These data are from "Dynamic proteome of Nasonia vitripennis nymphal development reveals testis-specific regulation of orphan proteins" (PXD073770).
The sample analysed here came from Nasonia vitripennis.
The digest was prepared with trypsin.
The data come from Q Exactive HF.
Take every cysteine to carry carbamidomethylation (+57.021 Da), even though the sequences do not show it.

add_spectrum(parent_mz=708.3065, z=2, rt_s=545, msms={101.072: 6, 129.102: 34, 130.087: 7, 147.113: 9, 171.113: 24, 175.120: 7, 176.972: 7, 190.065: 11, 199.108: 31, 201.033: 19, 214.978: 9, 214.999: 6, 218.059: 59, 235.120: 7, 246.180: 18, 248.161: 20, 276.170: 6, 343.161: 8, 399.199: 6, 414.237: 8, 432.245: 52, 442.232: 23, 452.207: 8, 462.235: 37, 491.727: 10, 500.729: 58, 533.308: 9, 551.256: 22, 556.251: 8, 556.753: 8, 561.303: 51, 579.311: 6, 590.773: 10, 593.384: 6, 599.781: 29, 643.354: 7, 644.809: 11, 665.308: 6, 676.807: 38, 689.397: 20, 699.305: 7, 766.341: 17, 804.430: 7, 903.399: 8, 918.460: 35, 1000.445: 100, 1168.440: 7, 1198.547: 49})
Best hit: GCPTPHTCQETK, very high
Formula: C56H90N18O21S2
Precursor mass error: +1.1 ppm
Explained intensity: 56%
Backbone bonds with an ion: 7 of 11
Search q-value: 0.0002
Precursor neutral mass: 1414.598 Da
Peak identities: 1000.445 = y8; 218.059 = b2; 500.729 = y8^2; 1198.547 = y10; 129.102 = y1-H2O; 199.108 = internal-PT; 599.781 = y10^2; 171.113 = internal-PT-CO; 551.256 = y9^2; 248.161 = y2; 766.341 = y6; 190.065 = a2; 491.727 = y8-H2O^2; 590.773 = y10-H2O^2; 147.113 = y1; 903.399 = y7; 452.207 = y7^2; 130.087 = y1-NH3; 699.305 = parent-H2O^2; 1168.440 = b10; 235.120 = internal-PH; 101.072 = imm. Q